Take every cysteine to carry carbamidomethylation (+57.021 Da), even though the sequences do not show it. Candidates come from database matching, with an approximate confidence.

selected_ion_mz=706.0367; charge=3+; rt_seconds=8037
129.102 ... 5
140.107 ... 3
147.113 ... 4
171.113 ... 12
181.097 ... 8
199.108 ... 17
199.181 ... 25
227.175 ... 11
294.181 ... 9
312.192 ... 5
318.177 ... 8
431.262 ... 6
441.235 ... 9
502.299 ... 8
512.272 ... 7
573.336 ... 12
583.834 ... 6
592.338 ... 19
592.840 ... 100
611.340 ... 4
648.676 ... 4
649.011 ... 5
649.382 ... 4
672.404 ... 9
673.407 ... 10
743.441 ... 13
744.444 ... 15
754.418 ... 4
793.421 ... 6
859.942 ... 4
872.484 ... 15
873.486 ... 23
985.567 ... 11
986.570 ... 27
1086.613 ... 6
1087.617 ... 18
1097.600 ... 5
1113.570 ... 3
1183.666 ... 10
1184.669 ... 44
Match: TAPYK(+56.03)NVNIQNFHISWK - 25%; alternatively PYGASPARELEVEKSALGGGK - 15%
Peak annotations under the best match: 129.102 y(1)-H2O; 147.113 y(1); 648.676 y(15)+++; 649.011 y(15)+++ isotope

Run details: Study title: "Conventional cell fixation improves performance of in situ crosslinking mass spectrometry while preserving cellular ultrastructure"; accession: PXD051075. The study's record names Escherichia coli and Homo sapiens. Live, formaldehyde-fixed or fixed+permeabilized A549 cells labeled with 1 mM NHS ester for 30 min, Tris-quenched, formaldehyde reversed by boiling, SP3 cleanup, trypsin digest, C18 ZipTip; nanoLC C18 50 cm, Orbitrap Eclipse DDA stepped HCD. The sample: strain: A549; material: cells; treatment: no fixation; dose: 1 mM labeling reagent; time: 30 min labeling; medium: Ham's F-12K with 10% FBS. Proteolysis was carried out with trypsin. How were the spectra acquired? On Orbitrap Eclipse, using HCD.